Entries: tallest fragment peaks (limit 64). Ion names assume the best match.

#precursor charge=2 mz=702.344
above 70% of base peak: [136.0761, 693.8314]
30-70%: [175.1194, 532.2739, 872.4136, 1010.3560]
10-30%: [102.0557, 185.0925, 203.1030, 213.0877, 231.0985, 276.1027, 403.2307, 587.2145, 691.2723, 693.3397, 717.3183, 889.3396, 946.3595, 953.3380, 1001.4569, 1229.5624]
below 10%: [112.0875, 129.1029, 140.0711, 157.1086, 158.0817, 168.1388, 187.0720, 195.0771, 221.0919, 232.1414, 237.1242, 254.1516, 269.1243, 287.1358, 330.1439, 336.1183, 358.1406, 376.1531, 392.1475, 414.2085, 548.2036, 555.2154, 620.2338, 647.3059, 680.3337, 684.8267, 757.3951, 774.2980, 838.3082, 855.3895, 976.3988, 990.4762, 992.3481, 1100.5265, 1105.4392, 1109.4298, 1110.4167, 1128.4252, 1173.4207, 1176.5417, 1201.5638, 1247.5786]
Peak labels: 693.8314 parent-NH3 2+; 175.1194 y1; 872.4136 b8; 532.2739 y4; 1001.4569 b9; 1229.5624 b11; 693.3397 parent-H2O 2+; 403.2307 y3; 102.0557 immonium E; 1247.5786 y11; 157.1086 y1-H2O; 414.2085 b4; 990.4762 y8; 112.0875 immonium R-NH3; 1100.5265 b10; 647.3059 y5; 287.1358 y2-NH3; 1176.5417 y10; 855.3895 b8-NH3
Proposed peptide: RAGELTEDEVER (0.99)
Formula: C56H94N18O24; Explained intensity: 40%; Bond coverage: 8 of 11; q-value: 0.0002; Source protein: Small ribosomal subunit protein uS13 (RPS18, P62269); Taxon: Homo sapiens; Measured neutral mass: 1402.673 Da; Order taken from the database: G3-E4, L5-E7

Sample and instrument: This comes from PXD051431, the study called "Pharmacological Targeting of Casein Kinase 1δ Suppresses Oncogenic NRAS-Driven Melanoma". The sample was taken from Homo sapiens. Digestion of the proteins employed trypsin. Peptides were fragmented with HCD and the spectra were recorded on Q Exactive.